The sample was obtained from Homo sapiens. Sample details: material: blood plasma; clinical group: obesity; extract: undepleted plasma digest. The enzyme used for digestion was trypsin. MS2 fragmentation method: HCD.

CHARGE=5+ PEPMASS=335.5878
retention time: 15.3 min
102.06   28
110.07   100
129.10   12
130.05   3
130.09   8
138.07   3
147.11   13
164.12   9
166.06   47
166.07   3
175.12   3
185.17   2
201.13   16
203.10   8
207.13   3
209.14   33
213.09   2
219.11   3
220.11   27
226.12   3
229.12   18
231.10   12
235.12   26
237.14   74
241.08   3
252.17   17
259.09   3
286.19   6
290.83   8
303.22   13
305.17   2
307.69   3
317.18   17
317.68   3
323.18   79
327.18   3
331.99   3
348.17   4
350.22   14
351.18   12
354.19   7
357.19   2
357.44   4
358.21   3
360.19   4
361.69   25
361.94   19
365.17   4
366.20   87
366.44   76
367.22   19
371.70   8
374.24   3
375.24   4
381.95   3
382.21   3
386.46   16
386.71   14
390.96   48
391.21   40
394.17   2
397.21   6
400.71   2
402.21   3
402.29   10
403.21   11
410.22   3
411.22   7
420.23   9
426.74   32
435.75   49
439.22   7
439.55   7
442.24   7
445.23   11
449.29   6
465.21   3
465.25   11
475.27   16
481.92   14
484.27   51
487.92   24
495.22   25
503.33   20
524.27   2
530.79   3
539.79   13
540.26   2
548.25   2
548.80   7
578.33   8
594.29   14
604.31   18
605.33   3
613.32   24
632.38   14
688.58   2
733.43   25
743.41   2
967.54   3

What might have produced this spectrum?
LVHVEEPHTETVRK [0.99]

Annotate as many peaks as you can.
110.07 -> imm(H) | 366.20 -> y9^3+ | 323.18 -> y8^3+ | 237.14 -> internal VH | 484.27 -> y8^2+ | 435.75 -> y7^2+ | 209.14 -> internal VH-CO | 426.74 -> y7-H2O^2+ | 102.06 -> imm(E) | 235.12 -> internal PH | 733.43 -> y6 | 495.22 -> internal HVEE | 487.92 -> y12^3+ | 613.32 -> y10^2+ | 503.33 -> y4 | 367.22 -> y6^2+ | 604.31 -> y10-H2O^2+ | 229.12 -> internal VE | 252.17 -> y4^2+ | 475.27 -> y8-H2O^2+ | 201.13 -> internal TV | 350.22 -> b3 | 632.38 -> y5 | 539.79 -> y9-H2O^2+ | 147.11 -> y1 | 303.22 -> y2 | 129.10 -> y1-H2O | 231.10 -> internal TE | 465.25 -> internal VHVE | 402.29 -> y3 | 130.09 -> y1-NH3 | 578.33 -> b5 | 290.83 -> y7^3+ | 203.10 -> internal TE-CO | 442.24 -> y11^3+ | 354.19 -> b6^2+ | 548.80 -> y9^2+ | 449.29 -> b4 | 286.19 -> y2-NH3 | 307.69 -> y5-H2O^2+ | 358.21 -> y6-H2O^2+ | 967.54 -> y8 | 331.99 -> parent-H2O^5+ | 207.13 -> internal PH-CO | 465.21 -> internal EPHT | 259.09 -> internal EE | 241.08 -> internal EE-H2O | 213.09 -> internal TE-H2O | 185.17 -> a2

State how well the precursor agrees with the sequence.
theoretical_mz=335.5852; error=+7.7 ppm.

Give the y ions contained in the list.
y1, y2, y3, y4, y5, y6, y7, y8, y9, y10, y11 and y12.

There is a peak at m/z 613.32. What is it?
The signal at m/z 613.32 is annotated y10^2+: the last 10 residues (EEPHTETVRK), charge 2+.